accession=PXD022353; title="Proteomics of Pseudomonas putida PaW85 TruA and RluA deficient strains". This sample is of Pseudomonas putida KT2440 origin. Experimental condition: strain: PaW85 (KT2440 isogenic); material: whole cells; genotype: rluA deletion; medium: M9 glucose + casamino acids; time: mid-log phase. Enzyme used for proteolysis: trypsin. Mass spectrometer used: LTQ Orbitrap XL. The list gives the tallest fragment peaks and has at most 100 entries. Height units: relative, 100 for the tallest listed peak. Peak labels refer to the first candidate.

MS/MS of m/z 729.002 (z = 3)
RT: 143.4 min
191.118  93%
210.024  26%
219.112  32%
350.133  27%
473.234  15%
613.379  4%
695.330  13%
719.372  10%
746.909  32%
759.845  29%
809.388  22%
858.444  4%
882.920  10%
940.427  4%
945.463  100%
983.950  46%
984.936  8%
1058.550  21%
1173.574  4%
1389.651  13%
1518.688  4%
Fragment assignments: y8 = 945.46, a2 = 191.12, y17^2 = 983.95, b2 = 219.11, y13^2 = 759.85, FSD internal = 350.13, y14^2 = 809.39, y9 = 1058.55, y8^2 = 473.23, y12 = 1389.65, y12^2 = 695.33, y6 = 719.37, y15^2 = 882.92, y13 = 1518.69, y10 = 1173.57, y16^2 = 940.43
Interpretation: AFSDFVESEDLPEESAREK
Confidence in the match: 99%
Next best: n/a
PTMs: none; Chemical formula: C94H141N23O37; Calculated monoisotopic mass: 2183.9859 Da; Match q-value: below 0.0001; Protein match: Nucleoid-associated protein PP_0973 (PP_0973, Q88P80); Protein positions: 207-225; Organism: Pseudomonas putida